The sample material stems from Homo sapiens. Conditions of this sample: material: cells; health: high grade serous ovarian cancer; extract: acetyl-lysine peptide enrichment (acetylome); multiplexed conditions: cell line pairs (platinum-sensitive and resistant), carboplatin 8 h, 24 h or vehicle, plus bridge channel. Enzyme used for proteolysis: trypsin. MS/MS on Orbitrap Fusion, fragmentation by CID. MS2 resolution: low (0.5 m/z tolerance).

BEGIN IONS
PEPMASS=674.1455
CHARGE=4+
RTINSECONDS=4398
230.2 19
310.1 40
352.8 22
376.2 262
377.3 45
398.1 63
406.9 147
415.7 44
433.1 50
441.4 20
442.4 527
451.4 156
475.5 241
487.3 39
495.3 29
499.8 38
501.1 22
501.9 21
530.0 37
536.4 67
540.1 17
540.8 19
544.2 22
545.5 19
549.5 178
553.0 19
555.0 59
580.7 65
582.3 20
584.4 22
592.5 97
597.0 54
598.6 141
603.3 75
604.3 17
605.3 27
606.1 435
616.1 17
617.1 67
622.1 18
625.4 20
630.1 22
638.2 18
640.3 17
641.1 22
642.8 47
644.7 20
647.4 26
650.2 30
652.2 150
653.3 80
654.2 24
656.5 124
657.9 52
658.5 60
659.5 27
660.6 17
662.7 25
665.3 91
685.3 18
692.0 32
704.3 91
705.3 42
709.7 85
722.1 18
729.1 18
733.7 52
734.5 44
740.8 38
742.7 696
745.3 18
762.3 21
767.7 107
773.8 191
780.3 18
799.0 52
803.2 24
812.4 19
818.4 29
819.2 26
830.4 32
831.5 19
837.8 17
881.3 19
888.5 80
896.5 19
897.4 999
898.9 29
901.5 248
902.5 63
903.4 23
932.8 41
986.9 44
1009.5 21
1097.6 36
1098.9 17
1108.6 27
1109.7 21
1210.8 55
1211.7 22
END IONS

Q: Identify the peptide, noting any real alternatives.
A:
* [+229.1629]-GSLGQGTAPVLPGK[+42.0106]TGPTVTQVK[+229.1629], probability 0.99

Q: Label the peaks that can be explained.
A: 376.2 y1 | 475.5 y2 | 603.3 y3 | 704.3 y4 | 665.3 y10²⁺ | 742.7 y12²⁺ | 799.0 y13²⁺ | 897.4 y15²⁺ | 598.6 y15³⁺ | 487.3 b3 | 544.2 b4 | 830.4 b7 | 901.5 b8 | 451.4 b8²⁺ | 1097.6 b10 | 549.5 b10²⁺ | 606.1 b11²⁺ | 767.7 b14²⁺ | 818.4 b15²⁺ | 592.5 y15-H2O³⁺ | 377.3 y1 isotope | 604.3 y3 isotope | 705.3 y4 isotope | 831.5 b7 isotope | 902.5 b8 isotope

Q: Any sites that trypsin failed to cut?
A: The peptide contains none.

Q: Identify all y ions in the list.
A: y1, y2, y3, y4, y10, y12, y13 and y15.

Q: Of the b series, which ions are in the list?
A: b3, b4, b7, b8, b10, b11, b14 and b15.

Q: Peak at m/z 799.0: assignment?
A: m/z 799.0 represents y13²⁺, namely the last 13 residues (LPGKTGPTVTQVK), charge 2+.